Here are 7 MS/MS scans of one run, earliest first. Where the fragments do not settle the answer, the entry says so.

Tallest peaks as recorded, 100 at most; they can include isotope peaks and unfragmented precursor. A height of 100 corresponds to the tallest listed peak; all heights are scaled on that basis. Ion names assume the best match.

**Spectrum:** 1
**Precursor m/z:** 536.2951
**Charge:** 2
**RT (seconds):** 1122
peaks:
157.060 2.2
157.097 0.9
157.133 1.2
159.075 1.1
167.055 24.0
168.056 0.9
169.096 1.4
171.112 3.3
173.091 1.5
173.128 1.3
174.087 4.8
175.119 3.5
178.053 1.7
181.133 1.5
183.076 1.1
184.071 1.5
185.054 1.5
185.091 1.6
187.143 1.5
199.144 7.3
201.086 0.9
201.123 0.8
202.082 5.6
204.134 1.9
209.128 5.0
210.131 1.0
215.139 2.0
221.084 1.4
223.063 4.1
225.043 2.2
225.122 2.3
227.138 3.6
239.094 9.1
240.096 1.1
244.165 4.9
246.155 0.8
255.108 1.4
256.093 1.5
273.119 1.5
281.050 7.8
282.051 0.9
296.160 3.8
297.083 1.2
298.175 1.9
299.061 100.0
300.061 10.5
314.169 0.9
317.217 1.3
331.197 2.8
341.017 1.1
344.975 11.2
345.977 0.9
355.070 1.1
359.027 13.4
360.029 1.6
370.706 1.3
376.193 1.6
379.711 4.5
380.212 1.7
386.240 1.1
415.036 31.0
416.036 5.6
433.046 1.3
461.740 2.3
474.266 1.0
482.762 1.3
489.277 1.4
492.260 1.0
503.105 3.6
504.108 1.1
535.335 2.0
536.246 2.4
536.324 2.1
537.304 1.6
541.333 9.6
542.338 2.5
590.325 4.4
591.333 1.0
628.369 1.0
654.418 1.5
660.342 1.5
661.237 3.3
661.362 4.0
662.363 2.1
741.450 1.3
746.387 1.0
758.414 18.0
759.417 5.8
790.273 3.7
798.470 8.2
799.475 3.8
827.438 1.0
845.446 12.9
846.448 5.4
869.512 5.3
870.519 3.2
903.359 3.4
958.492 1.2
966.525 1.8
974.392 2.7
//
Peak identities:
y5	541.333
y8	798.470
b2	202.082
y9	869.512
y2	244.165
a2	174.087
y8 isotope	799.475
y2-NH3	227.138
y9 isotope	870.519
y3	331.197
y5 isotope	542.338
b3-NH3	256.093
b2-NH3	185.054
b2-H2O	184.071
b3	273.119
y6	654.418
b3-H2O	255.108
y7	741.450
y3-NH3	314.169
Leading candidate: NSAGSLPLSPK as its M+1 isotope (90%)
Share of listed intensity explained: 14%; Backbone bonds with an ion: 7 of 10; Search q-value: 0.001; Order taken from the database: N1-S2, P7-L8, P10-K11

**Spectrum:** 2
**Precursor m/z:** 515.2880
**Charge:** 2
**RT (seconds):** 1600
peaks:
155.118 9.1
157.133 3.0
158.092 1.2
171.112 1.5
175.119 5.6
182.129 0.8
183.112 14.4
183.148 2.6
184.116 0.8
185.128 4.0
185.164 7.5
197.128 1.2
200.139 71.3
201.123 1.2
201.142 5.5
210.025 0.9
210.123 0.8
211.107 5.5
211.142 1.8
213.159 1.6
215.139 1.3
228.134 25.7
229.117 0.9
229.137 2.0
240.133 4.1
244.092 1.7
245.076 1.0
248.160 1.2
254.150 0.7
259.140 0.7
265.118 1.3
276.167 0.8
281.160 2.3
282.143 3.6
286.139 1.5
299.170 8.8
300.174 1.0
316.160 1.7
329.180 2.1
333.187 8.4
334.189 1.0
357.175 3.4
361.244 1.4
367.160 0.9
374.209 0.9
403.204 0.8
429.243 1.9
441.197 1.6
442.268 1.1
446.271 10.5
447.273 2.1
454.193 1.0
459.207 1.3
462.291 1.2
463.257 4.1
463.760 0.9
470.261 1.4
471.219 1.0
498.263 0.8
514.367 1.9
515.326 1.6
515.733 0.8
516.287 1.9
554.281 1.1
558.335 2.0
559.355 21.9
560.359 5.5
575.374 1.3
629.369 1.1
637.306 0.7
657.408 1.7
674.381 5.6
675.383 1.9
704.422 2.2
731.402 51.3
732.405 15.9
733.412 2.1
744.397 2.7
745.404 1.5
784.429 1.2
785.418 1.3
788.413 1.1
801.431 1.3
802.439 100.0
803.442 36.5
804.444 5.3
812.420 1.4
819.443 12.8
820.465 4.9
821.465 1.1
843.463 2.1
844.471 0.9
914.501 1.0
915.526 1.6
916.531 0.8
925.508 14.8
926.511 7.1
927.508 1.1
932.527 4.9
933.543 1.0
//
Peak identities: no ion series assigned
Leading candidate: unassigned

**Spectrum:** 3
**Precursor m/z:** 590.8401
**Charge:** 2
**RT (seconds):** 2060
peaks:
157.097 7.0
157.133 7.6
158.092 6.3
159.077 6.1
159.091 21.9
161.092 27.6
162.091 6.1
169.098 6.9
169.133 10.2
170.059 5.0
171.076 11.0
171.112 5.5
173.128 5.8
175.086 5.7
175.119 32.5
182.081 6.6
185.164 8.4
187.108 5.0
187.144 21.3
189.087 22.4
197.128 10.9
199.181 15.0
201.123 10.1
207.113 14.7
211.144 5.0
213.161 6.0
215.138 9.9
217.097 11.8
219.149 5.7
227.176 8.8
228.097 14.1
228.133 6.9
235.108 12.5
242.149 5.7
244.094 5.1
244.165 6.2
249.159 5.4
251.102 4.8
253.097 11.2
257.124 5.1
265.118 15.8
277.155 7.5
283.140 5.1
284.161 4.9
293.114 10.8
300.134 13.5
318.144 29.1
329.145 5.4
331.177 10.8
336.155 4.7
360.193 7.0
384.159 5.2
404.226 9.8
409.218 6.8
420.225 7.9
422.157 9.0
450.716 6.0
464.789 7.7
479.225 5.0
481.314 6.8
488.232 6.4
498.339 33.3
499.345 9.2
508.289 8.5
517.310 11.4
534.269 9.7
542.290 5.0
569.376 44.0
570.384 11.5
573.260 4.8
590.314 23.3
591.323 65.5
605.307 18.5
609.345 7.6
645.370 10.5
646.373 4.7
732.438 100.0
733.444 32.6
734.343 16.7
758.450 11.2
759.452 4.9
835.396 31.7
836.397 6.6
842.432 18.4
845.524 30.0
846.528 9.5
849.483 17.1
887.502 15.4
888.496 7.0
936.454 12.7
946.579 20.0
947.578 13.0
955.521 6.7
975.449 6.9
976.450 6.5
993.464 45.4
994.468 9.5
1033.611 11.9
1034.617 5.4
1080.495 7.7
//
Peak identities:
y6	732.438
y5	569.376
y4	498.339
y6 isotope	733.444
y1	175.119
y7	845.524
b3-H2O	318.144
y8	946.579
a2	207.113
y8 isotope	947.578
b2	235.108
y9	1033.611
b2-H2O	217.097
y5 isotope	570.384
y9²⁺	517.310
y7 isotope	846.528
y4 isotope	499.345
y8-H2O²⁺	464.789
y4-NH3	481.314
y1-NH3	158.092
y9 isotope	1034.617
b3	336.155
Leading candidate: FSTLYAPLIR (99%)
Precursor mass error: +0.4 ppm; Share of listed intensity explained: 35%; Backbone bonds with an ion: 7 of 9; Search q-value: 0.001; Order taken from the database: P7-I9

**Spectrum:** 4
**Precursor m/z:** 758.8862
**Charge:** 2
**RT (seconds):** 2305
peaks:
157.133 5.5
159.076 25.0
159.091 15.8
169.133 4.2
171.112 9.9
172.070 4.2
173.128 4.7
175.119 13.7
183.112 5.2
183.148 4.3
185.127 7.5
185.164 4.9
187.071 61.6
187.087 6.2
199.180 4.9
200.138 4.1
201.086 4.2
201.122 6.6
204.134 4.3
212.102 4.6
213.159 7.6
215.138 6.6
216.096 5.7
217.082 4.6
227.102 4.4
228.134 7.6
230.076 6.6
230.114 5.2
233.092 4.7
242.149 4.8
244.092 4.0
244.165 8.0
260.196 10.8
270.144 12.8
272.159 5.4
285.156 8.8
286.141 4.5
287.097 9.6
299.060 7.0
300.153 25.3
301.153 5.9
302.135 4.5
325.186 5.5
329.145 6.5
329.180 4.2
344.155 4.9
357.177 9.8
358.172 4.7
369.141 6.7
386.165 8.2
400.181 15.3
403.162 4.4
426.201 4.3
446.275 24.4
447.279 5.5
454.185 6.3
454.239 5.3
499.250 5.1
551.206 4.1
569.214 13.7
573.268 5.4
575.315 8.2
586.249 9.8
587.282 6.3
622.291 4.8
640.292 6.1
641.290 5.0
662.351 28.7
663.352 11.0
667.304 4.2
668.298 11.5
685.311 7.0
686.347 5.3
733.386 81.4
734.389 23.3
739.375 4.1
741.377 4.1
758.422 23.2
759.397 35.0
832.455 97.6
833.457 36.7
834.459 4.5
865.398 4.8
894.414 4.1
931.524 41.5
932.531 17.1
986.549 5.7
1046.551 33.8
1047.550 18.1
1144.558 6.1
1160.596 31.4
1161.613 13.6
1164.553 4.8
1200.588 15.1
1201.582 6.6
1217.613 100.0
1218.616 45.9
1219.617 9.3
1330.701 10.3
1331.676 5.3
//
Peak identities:
y11	1217.613
y7	832.455
y6	733.386
b2	187.071
y11 isotope	1218.616
y8	931.524
y7 isotope	833.457
y9	1046.551
y10	1160.596
y5	662.351
b3	300.153
a2	159.076
y3	446.275
y6 isotope	734.389
y9 isotope	1047.550
y8 isotope	932.531
immonium W	159.091
int. LGND	400.181
y11-NH3	1200.588
b6-NH3	569.214
y5 isotope	663.352
y2	260.196
y12	1330.701
int. LG	171.112
b4	357.177
b6	586.249
int. GND	287.097
y11 2nd isotope	1219.617
int. LGN	285.156
y4	575.315
int. GNDV	386.165
int. AL	185.127
b7	685.311
int. ND	230.076
y11-NH3 isotope	1201.582
int. NDV	329.145
b3 isotope	301.153
int. AL-CO	157.133
y3 isotope	447.279
a3	272.159
int. ALG	242.149
int. SE	217.082
y7 2nd isotope	834.459
int. SEW	403.162
b7-H2O	667.304
a4	329.180
int. GN	172.070
Leading candidate: DALGNDVVASEWLK (75%) / another sequence or form (25%)

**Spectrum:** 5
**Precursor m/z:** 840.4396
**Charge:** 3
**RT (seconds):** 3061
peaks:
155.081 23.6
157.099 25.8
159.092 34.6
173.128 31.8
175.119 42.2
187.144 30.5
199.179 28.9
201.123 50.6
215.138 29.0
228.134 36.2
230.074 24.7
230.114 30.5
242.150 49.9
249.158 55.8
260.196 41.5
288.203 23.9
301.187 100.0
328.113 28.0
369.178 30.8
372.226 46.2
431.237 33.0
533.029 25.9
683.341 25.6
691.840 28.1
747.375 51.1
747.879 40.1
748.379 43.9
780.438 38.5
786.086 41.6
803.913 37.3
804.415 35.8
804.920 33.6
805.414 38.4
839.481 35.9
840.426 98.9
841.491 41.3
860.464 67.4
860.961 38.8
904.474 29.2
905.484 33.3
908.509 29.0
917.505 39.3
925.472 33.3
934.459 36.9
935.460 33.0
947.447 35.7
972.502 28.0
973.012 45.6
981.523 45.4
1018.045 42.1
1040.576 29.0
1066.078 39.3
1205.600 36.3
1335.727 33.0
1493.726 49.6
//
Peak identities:
y16²⁺	860.464
y14²⁺	747.375
int. LGA	242.150
y14	1493.726
y18-NH3²⁺ isotope	973.012
y14²⁺ 2nd isotope	748.379
y1	175.119
y14²⁺ isotope	747.879
y20²⁺	1066.078
y16²⁺ isotope	860.961
y7	780.438
y15²⁺	803.913
y15²⁺ isotope	804.415
y15²⁺ 2nd isotope	804.920
y4	431.237
y8	908.509
y18-NH3²⁺	972.502
y12²⁺	683.341
Leading candidate: GSQN(deam)GIQLLLGAEQEAQHIVNAAR as its M+1 isotope (80%) / another sequence or form (20%)

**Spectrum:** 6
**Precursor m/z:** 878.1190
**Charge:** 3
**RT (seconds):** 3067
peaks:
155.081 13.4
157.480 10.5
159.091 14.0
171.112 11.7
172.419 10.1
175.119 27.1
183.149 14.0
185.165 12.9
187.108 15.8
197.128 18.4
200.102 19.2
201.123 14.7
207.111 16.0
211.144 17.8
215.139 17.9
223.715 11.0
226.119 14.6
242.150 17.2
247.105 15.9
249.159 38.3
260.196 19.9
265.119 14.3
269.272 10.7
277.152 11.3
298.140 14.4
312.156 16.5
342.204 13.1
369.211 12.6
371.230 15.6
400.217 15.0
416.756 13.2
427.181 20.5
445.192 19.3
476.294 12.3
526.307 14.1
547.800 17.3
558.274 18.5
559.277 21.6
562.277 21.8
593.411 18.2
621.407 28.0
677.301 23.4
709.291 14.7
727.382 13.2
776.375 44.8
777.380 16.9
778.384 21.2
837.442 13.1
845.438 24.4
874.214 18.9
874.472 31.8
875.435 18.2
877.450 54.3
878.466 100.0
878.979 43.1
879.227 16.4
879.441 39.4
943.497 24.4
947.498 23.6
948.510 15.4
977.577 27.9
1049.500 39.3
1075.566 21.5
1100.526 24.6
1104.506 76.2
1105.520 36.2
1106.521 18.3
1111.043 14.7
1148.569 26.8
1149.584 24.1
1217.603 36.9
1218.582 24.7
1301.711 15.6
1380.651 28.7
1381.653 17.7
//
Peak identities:
y10	1104.506
y7	776.375
y11	1217.603
y12	1380.651
y1	175.119
y15²⁺	845.438
y6	677.301
y5	562.277
b4-H2O	427.181
b4	445.192
b5	558.274
y8	875.435
y12 isotope	1381.653
y7 isotope	777.380
a2	187.108
b3-H2O	298.140
Leading candidate: DVTELIGNTPLVYLN(deam)NVVDGC(cam)VAR (50%) / DVTELIGNTPLVYLNN(deam)VVDGC(cam)VAR (40%)

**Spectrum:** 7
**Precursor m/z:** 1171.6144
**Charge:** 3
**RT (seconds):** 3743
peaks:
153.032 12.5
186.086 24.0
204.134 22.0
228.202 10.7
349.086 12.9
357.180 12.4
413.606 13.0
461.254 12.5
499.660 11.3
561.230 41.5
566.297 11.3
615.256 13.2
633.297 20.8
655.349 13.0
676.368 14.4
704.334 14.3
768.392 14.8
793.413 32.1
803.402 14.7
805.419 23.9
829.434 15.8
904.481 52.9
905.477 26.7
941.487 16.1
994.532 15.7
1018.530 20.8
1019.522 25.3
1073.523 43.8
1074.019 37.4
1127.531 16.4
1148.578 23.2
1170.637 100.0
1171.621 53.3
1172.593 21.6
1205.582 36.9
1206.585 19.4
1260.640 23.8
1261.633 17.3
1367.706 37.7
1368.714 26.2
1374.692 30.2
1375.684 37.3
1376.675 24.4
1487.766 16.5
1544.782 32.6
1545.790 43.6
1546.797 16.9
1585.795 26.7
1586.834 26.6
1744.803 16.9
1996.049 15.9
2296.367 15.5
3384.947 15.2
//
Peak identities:
y8	904.481
y14 isotope	1545.790
y12 isotope	1375.684
y14	1544.782
y12	1374.692
y8 isotope	905.477
b2	186.086
y7	805.419
y11	1260.640
y2	204.134
y9	1018.530
y11 isotope	1261.633
y14 2nd isotope	1546.797
y13	1487.766
y15²⁺	829.434
y6	676.368
b6	655.349
Leading candidate: ANLQDLATLTGGQVITEELGLNLENVELDMLGK as its M+1 isotope (90%)
Share of listed intensity explained: 33%; Backbone bonds with an ion: 12 of 32; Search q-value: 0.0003; Source protein: Chaperonin CPN60-2, mitochondrial (LOC107794731, A0A1S4A7X9); Order taken from the database: A1-N2, L3-L6, A7-E18, L23-E24, L28-L31, G32-K33

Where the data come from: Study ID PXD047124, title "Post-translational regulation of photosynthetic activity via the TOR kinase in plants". The specimen is from Nicotiana benthamiana. The sample: material: leaf; treatment: biotin labelling; time: 30 min; extract: streptavidin enrichment of biotinylated proteins. For digestion, trypsin was used. Instrument used: Q Exactive. Fragmentation used: HCD.